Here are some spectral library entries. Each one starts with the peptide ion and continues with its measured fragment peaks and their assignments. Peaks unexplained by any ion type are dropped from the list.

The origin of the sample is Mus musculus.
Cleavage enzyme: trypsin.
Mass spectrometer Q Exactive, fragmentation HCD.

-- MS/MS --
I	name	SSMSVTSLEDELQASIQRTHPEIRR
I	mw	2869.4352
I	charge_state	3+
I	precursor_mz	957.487
Mass                Relative intensity  ion
201.125             4                   internal-VT
288.103             9                   b3-H2O
330.167             33                  internal-SLE
375.133             32                  b4-H2O
393.144             10                  b4
444.306             6                   y3
454.758             5                   y7²⁺
474.204             27                  b5-H2O
492.211             7                   b5
732.422             8                   y12²⁺
852.995             8                   y14²⁺
855.791             19                  y22³⁺
899.463             24                  y23³⁺
908.497             9                   y7
917.509             75                  y15²⁺
951.484             58                  p-H2O³⁺
966.517             5                   y16-NH3²⁺
975.026             26                  y16²⁺
1030.536            6                   y17-H2O²⁺
1031.026            9                   y17-NH3²⁺
1032.496            6                   b19²⁺
1037.449            6                   b10
1039.539            44                  y17²⁺
1096.083            22                  y18²⁺
1131.105            17                  y19-NH3²⁺
1139.604            43                  y19²⁺
1181.612            51                  y20-NH3²⁺
1190.126            100                 y20²⁺
1231.167            6                   y21-NH3²⁺
1239.669            30                  y21²⁺
1274.672            17                  y22-NH3²⁺
1283.183            24                  y22²⁺
1348.686            24                  b24²⁺
ID confidence: 99%

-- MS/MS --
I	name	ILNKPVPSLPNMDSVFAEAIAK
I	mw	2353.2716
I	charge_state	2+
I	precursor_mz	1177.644
Mass                Relative intensity  ion
184.108             4                   internal-PN-CO
199.181             7                   a2
201.087             5                   internal-AE
212.104             6                   internal-PN
218.151             7                   y2
227.176             20                  b2
243.146             76                  internal-NK
325.227             5                   internal-KPV
331.235             4                   y3
341.220             34                  b3
356.228             6                   internal-LNK
402.273             15                  y4
439.267             6                   internal-NKPV
452.290             6                   b4-NH3
458.173             5                   internal-PNMD
469.314             8                   b4
566.372             7                   b5
602.358             6                   y6
665.435             66                  b6
749.429             5                   y7
845.437             7                   y16²⁺
849.521             6                   b8
935.530             21                  y9
962.613             31                  b9
1007.545            8                   y19²⁺
1008.049            18                  y19²⁺+i
1012.528            5                   b19²⁺
1064.557            7                   y20²⁺
1121.097            5                   y21²⁺
1169.135            18                  p-NH3²⁺
1392.697            58                  y13
1419.751            6                   b13
1505.768            5                   y14
1605.839            19                  b15
1689.857            98                  y16
1885.981            100                 y18
2024.064            7                   b19
ID confidence: 99%